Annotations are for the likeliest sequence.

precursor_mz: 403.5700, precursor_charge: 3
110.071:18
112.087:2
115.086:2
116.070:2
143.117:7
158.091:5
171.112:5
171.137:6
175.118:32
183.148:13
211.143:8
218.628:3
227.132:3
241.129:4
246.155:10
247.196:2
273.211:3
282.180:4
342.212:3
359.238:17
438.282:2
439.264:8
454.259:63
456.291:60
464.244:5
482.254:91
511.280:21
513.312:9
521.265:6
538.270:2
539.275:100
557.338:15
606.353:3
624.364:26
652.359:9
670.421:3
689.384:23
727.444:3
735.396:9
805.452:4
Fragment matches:
y1	175.12
y2	246.16
y3	359.24
y4	456.29
y5	557.34
y6	670.42
y7	727.44
b2	482.25
b3	539.28
b4	652.36
y1-NH3	158.09
y3-NH3	342.21
y4-H2O	438.28
y4-NH3	439.26
b2-H2O	464.24
b3-H2O	521.27
b5-H2O	735.40
a2	454.26
a3	511.28
a4	624.36
internal-GL-CO	143.12
internal-GL	171.11
internal-PL-CO	183.15
internal-PL	211.14
internal-PLA	282.18
imm. H	110.07
imm. R-NH3	112.09
Ranked matches:
1. (+229.16)-DHGLTPLAR - 0.99
Formula: C50[13C]4H90N15[15N]O15
Theoretical neutral mass: 1207.6876 Da
Intensity explained: 89%
Bond coverage: 7 of 8
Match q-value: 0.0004
Taxon: Nematostella vectensis
Precursor neutral mass: 1207.688 Da
Order taken from the database: D1-H2

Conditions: The sample comes from Nematostella vectensis. Sample details: material: decellularized mesoglea (extracellular matrix). The protease here was trypsin. The data come from Q Exactive.